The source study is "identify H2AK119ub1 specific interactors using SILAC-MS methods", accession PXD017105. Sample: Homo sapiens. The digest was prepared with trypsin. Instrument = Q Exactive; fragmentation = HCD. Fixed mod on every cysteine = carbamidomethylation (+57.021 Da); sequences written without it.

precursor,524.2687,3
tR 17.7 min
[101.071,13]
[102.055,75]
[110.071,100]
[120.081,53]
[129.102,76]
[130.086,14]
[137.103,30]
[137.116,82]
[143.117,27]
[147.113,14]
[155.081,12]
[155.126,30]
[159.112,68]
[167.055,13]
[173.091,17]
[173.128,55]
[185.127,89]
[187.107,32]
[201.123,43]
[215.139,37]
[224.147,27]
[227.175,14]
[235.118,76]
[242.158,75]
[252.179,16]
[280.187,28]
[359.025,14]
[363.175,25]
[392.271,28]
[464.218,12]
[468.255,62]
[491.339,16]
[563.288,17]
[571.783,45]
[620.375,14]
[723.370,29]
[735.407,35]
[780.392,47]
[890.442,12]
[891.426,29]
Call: VSLEPHQGPGTPESK[Label:13C(6)15N(2)] [almost certain, 99%]
Elemental formula: C61[13C]6H107N17[15N]2O24; Calculated monoisotopic mass: 1569.7878 Da; Error: -2.3 ppm; Share of listed intensity explained: 50%; Backbone bonds with an ion: 7 of 14; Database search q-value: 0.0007; Source protein: Nuclear mitotic apparatus protein 1 (NUMA1, Q14980); Residues: 1990-2004; Taxon: Homo sapiens
Peak annotations:
y1: 155.126
y2: 242.158
y4: 468.255
y7: 723.370
y8: 780.392
y11(2+): 571.783
b2: 187.107
y1-H2O: 137.116
y2-H2O: 224.147
y9-H2O: 890.442
y9-NH3: 891.426
a2: 159.112
internal PHQ: 363.175
immonium Q: 101.071
immonium E: 102.055
immonium H: 110.071